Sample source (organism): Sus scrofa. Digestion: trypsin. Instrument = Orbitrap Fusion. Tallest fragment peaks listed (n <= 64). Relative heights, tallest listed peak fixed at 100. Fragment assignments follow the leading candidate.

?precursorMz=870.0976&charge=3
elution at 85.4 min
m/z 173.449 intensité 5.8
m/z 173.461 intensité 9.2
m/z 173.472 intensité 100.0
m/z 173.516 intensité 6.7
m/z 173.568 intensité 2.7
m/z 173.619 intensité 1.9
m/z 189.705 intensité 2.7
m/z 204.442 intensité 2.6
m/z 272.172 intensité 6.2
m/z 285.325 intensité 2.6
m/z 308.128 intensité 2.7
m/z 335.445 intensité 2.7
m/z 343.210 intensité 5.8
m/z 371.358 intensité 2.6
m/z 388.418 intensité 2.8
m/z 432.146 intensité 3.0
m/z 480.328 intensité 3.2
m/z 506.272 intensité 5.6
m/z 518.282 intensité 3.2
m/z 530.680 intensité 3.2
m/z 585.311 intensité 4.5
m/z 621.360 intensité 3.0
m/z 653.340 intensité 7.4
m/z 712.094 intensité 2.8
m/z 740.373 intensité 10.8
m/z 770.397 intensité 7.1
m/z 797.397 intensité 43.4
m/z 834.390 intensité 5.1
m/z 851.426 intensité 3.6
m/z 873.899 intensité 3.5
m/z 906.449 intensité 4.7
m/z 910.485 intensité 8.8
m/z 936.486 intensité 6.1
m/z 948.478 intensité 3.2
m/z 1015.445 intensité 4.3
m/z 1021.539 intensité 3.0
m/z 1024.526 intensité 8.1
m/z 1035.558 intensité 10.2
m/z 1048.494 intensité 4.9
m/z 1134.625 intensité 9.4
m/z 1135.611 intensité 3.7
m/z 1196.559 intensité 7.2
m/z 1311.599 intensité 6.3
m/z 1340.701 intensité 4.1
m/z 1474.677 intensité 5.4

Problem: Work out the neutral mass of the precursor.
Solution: Applying (m/z − 1.00728) × 3 yields 2607.271 Da.

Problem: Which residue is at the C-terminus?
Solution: R = arginine.

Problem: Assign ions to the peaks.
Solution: y2 +PR 272.172 | y3 +A 343.210 | y4 +Y 506.272 | y5 +F 653.340 | y6 +S 740.373 | y7 +G 797.397 | y8 +L 910.485 | y9 +N 1024.526 | y11 +GD 1196.559 | y12 +D 1311.599 | y13 +Y 1474.677 | b9 936.486 | b10 +V 1035.558 | b10(2+) 518.282 | b11 +V 1134.625 | b17(2+) 906.449

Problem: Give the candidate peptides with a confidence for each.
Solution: LGISNNTHVVVYDGDNLGSFYAPR
Probability: 99%

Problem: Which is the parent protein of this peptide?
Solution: Sulfurtransferase (TST, A0A8D1UET6), residues 141 to 164 (not unique: other genes encoding it, 2).

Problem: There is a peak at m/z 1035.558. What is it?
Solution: The peak at m/z 1035.558 is the ion b10, which here means the first 10 residues (LGISNNTHVV), charge 1+.